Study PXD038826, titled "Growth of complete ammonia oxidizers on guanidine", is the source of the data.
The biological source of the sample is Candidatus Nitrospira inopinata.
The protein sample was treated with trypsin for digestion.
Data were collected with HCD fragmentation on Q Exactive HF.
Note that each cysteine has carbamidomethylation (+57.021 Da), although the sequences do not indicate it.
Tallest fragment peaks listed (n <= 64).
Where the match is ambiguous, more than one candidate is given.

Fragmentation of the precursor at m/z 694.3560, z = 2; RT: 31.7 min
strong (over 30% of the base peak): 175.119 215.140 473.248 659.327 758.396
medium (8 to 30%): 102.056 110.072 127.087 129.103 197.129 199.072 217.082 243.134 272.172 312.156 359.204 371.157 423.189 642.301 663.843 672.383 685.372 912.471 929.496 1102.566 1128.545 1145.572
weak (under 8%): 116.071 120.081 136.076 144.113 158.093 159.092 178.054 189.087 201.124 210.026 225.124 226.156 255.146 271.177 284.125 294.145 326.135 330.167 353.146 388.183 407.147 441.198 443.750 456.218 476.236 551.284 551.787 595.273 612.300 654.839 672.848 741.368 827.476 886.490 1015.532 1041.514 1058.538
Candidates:
1) ELSEK[Carbamyl]VWNSPR	0.90
Elemental formula: C60H94N18O20; Explained intensity: 68%; Cleavages seen: 9 of 10; Source protein: RsbT co-antagonist protein RsbRD N-terminal domain-containing protein (NITINOP_2676, A0A0S4KW83); Position in protein: 20-30; Precursor neutral mass: 1386.697 Da
Ions assigned:
- 102.056: a1
- 158.093: y1-NH3
- 159.092: Imm-W
- 175.119: y1
- 189.087: internal SE-CO
- 199.072: internal SE-H2O
- 201.124: internal LS
- 215.140: a2
- 217.082: internal SE
- 225.124: b2-H2O
- 243.134: b2
- 255.146: y2-NH3
- 271.177: internal K[Carbamyl]V
- 272.172: y2
- 312.156: b3-H2O
- 330.167: b3
- 359.204: y3
- 388.183: internal SEK[Carbamyl]
- 441.198: b4-H2O
- 456.218: y4-NH3
- 473.248: y4
- 612.300: b5-H2O
- 642.301: y5-NH3
- 659.327: y5
- 741.368: y6-NH3
- 758.396: y6
- 912.471: y7-NH3
- 929.496: y7
- 1041.514: y8-NH3
- 1058.538: y8
- 1128.545: y9-NH3
- 1145.572: y9